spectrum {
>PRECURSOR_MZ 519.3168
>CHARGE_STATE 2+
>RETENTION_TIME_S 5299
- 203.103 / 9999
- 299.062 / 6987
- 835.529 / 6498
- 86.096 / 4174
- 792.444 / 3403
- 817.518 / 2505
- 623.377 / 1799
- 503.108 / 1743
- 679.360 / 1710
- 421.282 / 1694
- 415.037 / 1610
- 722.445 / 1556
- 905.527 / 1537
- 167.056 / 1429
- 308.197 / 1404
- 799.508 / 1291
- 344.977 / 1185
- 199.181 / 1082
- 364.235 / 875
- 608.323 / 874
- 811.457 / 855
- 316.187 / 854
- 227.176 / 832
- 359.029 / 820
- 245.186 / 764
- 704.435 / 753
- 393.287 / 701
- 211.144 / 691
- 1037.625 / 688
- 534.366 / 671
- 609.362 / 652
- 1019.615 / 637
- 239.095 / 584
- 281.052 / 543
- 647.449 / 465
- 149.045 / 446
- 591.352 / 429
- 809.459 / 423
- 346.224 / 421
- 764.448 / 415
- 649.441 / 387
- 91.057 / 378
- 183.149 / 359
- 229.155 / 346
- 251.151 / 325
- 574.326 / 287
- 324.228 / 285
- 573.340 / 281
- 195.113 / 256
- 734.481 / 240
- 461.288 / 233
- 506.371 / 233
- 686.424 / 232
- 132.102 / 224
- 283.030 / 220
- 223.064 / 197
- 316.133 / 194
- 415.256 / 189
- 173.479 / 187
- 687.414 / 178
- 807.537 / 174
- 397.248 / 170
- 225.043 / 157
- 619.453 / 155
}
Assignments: {"y2 +PS": 203.103, "y3 +L": 316.187, "y6 +PPL": 623.377, "y8 +ST": 811.457, "b2 +LL": 227.176, "b4 +ST": 415.256, "b6 +PP": 609.362, "b7 +L": 722.445, "b8 +L": 835.529, "b4-H2O": 397.248, "b6-H2O": 591.352, "b7-H2O": 704.435, "b8-H2O": 817.518, "a2": 199.181, "a8": 807.537, "parent": 1037.625, "internal PL-CO": 183.149, "internal PP": 195.113, "internal PL": 211.144, "internal PPL": 308.197, "internal PLL": 324.228, "internal PPLL": 421.282, "immonium L/I": 86.096}
Proposed peptides:
  LLSTPPLLPS (confidence 0.99)
Mods: none
Calculated monoisotopic mass: 1036.6168 Da
Precursor error: +2.1 ppm
Cleavages seen: 5 of 9
From protein: Podocalyxin (PODXL, O00592)
Protein positions: 13-22
Likely also present: HLIPM[Oxidation]AILL/2 at m/z 518.82, with y1 132.102, y2 245.186, b2 251.151, b3 364.235, b4 461.288, b5 608.323, b6 679.360, b7 792.444, b8 905.527

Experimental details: Organism(s): Homo sapiens. Experimental condition: run type: fraction series; strain: SK-N-MC expressing HLA-A*02:01; material: cells; health: Ewing sarcoma; treatment: untreated; extract: HLA class I peptides (bb7.2 immunoprecipitation); fraction: 4. The peptides went into the measurement without being digested by a protease. The data come from Orbitrap Fusion.